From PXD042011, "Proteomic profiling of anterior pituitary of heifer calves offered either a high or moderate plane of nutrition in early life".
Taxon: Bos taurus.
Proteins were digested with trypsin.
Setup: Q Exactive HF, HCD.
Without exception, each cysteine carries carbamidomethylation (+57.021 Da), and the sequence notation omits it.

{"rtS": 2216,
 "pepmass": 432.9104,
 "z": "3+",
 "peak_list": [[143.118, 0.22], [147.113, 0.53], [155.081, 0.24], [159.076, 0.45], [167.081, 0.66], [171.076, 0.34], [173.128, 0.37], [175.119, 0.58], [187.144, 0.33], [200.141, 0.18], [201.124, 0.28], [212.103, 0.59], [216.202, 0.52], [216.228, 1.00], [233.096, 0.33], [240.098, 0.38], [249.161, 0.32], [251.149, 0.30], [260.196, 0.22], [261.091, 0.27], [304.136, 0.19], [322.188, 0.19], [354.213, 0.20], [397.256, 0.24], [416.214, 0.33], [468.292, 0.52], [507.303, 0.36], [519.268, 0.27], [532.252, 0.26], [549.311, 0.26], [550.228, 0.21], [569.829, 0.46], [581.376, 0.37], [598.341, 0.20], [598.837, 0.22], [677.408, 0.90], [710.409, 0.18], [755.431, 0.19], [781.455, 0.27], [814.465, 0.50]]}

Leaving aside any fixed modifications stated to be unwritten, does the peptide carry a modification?
No, there is none to report.

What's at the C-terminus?
The residue is lysine (K).

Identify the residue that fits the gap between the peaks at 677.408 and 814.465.
Spacing 137.057 -> histidine (H), residue mass 137.059.

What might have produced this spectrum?
  TGPNLHGLFGRK: 0.99

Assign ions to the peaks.
y6 (677.408) | y1 (147.113) | y7 (814.465) | y10^2 (569.829) | b2 (159.076) | y4 (507.303) | int. PNLHG (519.268) | y11^2+i (598.837) | y11^2 (598.341)

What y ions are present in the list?
y1, y4, y6, y7, y10 and y11.